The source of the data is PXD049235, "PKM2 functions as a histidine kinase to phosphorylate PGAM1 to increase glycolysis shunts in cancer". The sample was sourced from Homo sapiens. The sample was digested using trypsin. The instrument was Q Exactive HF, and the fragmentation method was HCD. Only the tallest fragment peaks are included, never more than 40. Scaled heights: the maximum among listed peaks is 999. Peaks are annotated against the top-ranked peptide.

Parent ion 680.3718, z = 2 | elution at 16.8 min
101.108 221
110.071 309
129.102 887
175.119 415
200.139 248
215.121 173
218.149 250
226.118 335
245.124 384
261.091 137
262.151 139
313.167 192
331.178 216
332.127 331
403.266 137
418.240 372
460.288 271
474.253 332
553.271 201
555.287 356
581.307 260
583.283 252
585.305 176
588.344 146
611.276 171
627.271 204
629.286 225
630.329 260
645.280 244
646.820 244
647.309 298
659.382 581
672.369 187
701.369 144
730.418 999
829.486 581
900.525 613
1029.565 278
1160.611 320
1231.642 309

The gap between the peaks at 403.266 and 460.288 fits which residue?
Measured gap 57.022 versus residue mass 57.021: a match to glycine (G).

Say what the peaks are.
730.418 y7
129.102 y1-H2O
900.525 y9
659.382 y6
829.486 y8
332.127 int AME
1160.611 y11
1231.642 y12
1029.565 y10
460.288 y4
630.329 b6
218.149 y2
200.139 b2
101.108 a1
331.178 b3
313.167 b3-H2O
588.344 y5
701.369 b7
261.091 int ME
403.266 y3

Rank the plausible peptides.
- KAMEAVAAQGK(cam)AK 90%

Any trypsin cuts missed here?
The count is 1, after K1.

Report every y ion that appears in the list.
y2, y3, y4, y5, y6, y7, y8, y9, y10, y11 and y12.

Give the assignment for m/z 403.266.
m/z 403.266 represents y3, namely the last 3 residues (KAK), charge 1+.

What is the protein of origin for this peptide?
Phosphoglycerate mutase 2 (PGAM2, P15259), residues 241 to 253 (shared; other genes: 1).